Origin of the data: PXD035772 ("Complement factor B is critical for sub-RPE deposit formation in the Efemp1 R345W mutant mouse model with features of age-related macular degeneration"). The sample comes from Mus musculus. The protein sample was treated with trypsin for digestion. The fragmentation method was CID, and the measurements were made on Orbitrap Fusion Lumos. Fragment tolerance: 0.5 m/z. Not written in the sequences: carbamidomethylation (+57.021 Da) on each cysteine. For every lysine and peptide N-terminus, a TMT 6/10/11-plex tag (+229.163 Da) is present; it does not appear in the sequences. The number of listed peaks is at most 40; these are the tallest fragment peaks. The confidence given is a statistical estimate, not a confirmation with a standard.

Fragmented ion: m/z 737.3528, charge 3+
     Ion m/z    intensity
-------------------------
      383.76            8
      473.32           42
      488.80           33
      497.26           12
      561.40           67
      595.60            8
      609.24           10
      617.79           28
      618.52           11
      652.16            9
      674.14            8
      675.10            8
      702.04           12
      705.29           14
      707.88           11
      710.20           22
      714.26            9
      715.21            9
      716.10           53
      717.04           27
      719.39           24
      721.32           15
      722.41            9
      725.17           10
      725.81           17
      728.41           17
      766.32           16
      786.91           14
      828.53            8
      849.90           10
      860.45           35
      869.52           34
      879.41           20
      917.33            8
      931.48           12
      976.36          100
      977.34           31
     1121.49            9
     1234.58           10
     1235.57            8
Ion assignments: y8 976.36, y8++ 488.80, y10++ 609.24, y14++ 860.45, y15++ 917.33, b4 766.32, b4++ 383.76, b7 1121.49, b7++ 561.40, b8 1234.58, b8++ 617.79, b13++ 931.48, b2-H2O 473.32, y7 or b5 879.41, y8 iso1 977.34, b8 iso1 1235.57
Hits:
  FNQM(+15.99)LNQIPN(+0.98)DYHSSR: 0.75